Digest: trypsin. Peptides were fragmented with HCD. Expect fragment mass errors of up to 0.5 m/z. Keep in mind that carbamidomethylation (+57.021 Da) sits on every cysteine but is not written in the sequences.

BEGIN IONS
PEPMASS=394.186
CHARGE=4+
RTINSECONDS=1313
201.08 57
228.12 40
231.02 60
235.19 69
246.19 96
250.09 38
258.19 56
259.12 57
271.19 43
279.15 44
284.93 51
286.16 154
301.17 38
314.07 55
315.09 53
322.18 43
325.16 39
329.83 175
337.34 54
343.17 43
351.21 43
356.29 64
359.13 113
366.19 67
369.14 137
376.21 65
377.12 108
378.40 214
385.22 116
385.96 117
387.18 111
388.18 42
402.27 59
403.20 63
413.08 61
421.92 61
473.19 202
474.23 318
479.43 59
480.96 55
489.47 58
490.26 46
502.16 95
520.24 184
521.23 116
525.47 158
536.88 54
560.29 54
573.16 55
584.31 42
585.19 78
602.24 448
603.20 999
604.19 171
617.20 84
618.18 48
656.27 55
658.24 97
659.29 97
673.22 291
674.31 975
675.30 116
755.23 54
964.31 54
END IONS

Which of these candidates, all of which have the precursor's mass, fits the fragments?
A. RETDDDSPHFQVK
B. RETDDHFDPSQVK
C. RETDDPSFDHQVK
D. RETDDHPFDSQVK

Answer: A

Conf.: almost certain, 99%
Peaks accounted for: 474.23 a4, 378.40 y6++, 473.19 y12+++, 329.83 y5++, 286.16 b2, 369.14 b3-H2O, 521.23 y4, 359.13 a3, 658.24 y5, 246.19 y2, 502.16 b4, 617.20 b5, 421.92 y7++, 479.43 y8++, 258.19 a2, 536.88 y9++, 228.12 y2-H2O